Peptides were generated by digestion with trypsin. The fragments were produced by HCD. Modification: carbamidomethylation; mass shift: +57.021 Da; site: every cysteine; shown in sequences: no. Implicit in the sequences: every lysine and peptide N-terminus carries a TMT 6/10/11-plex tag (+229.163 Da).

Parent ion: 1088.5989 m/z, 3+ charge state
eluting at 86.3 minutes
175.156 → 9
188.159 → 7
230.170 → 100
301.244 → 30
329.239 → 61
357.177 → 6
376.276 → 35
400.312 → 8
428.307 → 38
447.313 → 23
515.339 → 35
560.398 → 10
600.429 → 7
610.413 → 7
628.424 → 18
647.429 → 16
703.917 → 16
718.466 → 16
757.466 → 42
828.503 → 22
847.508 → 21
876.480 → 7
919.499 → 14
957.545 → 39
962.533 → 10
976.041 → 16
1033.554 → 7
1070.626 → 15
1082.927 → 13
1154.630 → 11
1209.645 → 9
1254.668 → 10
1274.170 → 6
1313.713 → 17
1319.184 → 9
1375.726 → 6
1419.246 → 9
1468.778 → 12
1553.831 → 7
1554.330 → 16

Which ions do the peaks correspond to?
376.28: y1; 447.31: y2; 560.40: y3; 647.43: y4; 718.47: y5; 847.51: y6; 962.53: y7; 703.92: y9^2+; 919.50: y13^2+; 976.04: y14^2+; 1033.55: y15^2+; 329.24: b1; 428.31: b2; 515.34: b3; 628.42: b4; 757.47: b5; 828.50: b6; 957.55: b7; 1070.63: b8; 1313.71: b10; 1209.65: y18-H2O^2+; 610.41: b4-H2O; 301.24: a1; 400.31: a2; 600.43: a4; 1082.93: precursor-NH3^3+; 357.18: internal-LQD; 230.17: cleaved tag

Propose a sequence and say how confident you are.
{"VVSLEAELQDISSQESKDEASLAK": "99%"}